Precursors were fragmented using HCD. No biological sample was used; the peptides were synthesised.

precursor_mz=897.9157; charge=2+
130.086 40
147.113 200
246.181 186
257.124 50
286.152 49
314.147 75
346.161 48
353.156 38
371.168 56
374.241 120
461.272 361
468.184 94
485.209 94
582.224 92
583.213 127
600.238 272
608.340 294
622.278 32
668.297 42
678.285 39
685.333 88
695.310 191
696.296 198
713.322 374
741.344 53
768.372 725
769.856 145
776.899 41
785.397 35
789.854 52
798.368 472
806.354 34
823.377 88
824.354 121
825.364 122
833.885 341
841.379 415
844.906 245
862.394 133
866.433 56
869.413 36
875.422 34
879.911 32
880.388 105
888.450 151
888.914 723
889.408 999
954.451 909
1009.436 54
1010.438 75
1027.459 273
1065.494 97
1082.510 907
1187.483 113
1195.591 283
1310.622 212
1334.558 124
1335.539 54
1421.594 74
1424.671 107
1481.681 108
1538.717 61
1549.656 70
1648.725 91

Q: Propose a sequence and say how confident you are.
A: {"AGAGGGNDIQWC[+57.0215]FSQVK": 0.99}

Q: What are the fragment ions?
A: [(147.113, "y1"), (246.181, "y2"), (374.241, "y3"), (461.272, "y4"), (608.340, "y5"), (768.372, "y6"), (954.451, "y7"), (1082.510, "y8"), (1195.591, "y9"), (1310.622, "y10"), (1424.671, "y11"), (1481.681, "y12"), (741.344, "y12++"), (1538.717, "y13"), (769.856, "y13++"), (798.368, "y14++"), (833.885, "y15++"), (862.394, "y16++"), (257.124, "b4"), (314.147, "b5"), (371.168, "b6"), (485.209, "b7"), (600.238, "b8"), (713.322, "b9"), (841.379, "b10"), (1027.459, "b11"), (1187.483, "b12"), (1334.558, "b13"), (1421.594, "b14"), (1549.656, "b15"), (1648.725, "b16"), (130.086, "y1-NH3"), (789.854, "y14-NH3++"), (353.156, "b6-H2O"), (468.184, "b7-NH3"), (582.224, "b8-H2O"), (583.213, "b8-NH3"), (695.310, "b9-H2O"), (696.296, "b9-NH3"), (823.377, "b10-H2O"), (824.354, "b10-NH3"), (1010.438, "b11-NH3"), (286.152, "a5"), (888.914, "prec-H2O++"), (889.408, "prec-NH3++"), (825.364, "b10-NH3 13C")]